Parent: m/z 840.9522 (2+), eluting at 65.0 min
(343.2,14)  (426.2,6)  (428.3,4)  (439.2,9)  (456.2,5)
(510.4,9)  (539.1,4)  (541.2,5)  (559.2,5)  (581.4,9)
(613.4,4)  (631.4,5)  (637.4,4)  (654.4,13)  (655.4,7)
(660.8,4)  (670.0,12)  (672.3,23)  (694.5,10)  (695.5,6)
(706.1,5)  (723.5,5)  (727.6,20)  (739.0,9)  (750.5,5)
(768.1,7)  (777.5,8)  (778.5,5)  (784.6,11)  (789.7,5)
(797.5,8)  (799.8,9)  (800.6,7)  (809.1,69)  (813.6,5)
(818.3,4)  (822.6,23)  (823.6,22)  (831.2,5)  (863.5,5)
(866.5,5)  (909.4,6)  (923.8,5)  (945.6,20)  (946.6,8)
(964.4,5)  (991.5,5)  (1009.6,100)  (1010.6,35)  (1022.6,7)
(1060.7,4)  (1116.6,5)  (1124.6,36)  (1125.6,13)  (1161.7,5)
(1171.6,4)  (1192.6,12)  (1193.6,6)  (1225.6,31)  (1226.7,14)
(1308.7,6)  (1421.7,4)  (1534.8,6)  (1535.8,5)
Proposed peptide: INDLTDPAM(+15.99)LAHLLK
Assignment confidence: 99%
Theoretical neutral mass: 1679.8916 Da
Precursor error: -1.1 ppm
Backbone bonds with an ion: 12 of 14
Peak identities: 510.4 is y4; 581.4 is y5; 694.5 is y6; 1009.6 is y9; 1124.6 is y10; 1225.6 is y11; 613.4 is y11²⁺; 670.0 is y12²⁺; 727.6 is y13²⁺; 784.6 is y14²⁺; 343.2 is b3; 456.2 is b4; 672.3 is b6; 1171.6 is b11; 1308.7 is b12; 1421.7 is b13; 1534.8 is b14; 991.5 is y9-H2O; 439.2 is b4-NH3; 539.1 is b5-H2O; 654.4 is b6-H2O; 428.3 is a4; 695.5 is y6 isotope; 1010.6 is y9 isotope; 1125.6 is y10 isotope; 1226.7 is y11 isotope; 1535.8 is b14 isotope

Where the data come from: Proteolysis: trypsin. Which instrument and fragmentation? LTQ Orbitrap Velos and CID. Fragment masses are of low resolution, good to about 0.5 m/z.